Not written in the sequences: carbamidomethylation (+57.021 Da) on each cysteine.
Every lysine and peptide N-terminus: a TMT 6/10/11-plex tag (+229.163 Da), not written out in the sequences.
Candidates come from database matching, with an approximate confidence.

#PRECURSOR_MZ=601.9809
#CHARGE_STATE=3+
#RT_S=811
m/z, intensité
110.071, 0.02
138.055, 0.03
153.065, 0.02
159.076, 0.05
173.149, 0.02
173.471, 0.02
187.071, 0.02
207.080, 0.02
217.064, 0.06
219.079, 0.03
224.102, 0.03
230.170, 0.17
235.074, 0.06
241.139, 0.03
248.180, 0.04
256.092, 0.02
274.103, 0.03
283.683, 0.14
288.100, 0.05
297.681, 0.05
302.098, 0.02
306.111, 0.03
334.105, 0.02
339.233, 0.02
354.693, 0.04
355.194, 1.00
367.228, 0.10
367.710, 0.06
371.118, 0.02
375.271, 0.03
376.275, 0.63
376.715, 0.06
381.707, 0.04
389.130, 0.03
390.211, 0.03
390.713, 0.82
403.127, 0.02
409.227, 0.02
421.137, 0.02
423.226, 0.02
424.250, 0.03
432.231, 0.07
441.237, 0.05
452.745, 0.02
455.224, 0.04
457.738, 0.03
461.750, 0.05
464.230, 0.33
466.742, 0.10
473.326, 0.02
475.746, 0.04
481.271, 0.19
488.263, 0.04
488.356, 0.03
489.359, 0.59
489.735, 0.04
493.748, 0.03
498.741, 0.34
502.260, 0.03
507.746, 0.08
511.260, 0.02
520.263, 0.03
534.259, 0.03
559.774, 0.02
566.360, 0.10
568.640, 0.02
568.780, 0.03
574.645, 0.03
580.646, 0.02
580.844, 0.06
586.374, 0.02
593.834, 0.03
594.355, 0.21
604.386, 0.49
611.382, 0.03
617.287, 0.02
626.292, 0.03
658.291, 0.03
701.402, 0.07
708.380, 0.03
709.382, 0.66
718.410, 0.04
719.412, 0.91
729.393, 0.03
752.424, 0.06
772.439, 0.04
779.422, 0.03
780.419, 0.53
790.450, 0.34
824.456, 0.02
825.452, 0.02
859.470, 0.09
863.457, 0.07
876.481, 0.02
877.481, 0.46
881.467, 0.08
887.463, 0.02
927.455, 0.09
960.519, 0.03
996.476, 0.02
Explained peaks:
b(5) 2+ 355.194
y(4) 719.412
b(6) 2+ 390.713
b(5) 709.382
y(1) 376.275
y(2) 489.359
b(6) 780.419
y(3) 604.386
y(6) 877.481
b(8)-H2O 2+ 498.741
y(5) 790.450
b(7) 2+ 464.230
b(4) 594.355
b(3) 481.271
tag ion 230.170
b(1) 367.228
a(4) 566.360
b(7) 927.455
y(6)-H2O 859.470
b(8) 2+ 507.746
y(4)-H2O 701.402
b(7)-CH4SO 863.457
a(6) 752.424
int(M[+15.9949]S) 235.074
int(M[+15.9949]S-H2O) 217.064
int(SA) 159.076
int(AM[+15.9949]S-H2O) 288.100
b(4) 2+ 297.681
b(7)-H2O 2+ 455.224
b(6)-H2O 2+ 381.707
y(5)-H2O 772.439
b(11) 2+ 658.291
int(SADD) 389.130
b(9)-H2O 2+ 534.259
b(2) 424.250
int(AM[+15.9949]) 219.079
b(3) 2+ 241.139
int(AM[+15.9949]S) 306.111
y(7)-CH4SO 960.519
int(SAD) 274.103
int(ADD) 302.098
p-CH4SO 3+ 580.646
int(DAM[+15.9949]) 334.105
int(DA) 187.071
int(M[+15.9949]S-CO) 207.080
int(DAM[+15.9949]S) 421.137
int(SAD-H2O) 256.092
a(1) 339.233
b(8)-H2O 996.476
y(3)-H2O 586.374
imm H 110.071
Proposed peptide: HGGIDAM[+15.9949]SADDLK
Certainty: 0.99
Mods: oxidation on M7
Molecular formula: C70[13C]8H128N18[15N]2O26S
Calculated monoisotopic mass: 1802.9238 Da
Matched intensity: 84%
Bonds covered: 12 of 12
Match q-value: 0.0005
Taxon: Chaetomium thermophilum

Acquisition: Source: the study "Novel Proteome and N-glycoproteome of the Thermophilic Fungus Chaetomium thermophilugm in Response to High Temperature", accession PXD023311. Source organism: Thermochaetoides thermophila. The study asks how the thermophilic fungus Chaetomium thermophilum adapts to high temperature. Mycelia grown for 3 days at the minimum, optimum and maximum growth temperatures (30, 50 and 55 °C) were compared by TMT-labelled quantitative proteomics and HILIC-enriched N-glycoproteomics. Recorded for this sample: strain: CGMCC 3.17990; material: mycelium; medium: CCM medium; time: 3 days growth; temperature: 30, 50 and 55 °C mixed in one TMT set; fraction: 5. Digested with trypsin. The instrument in this experiment was Q Exactive Plus; ions were fragmented by HCD.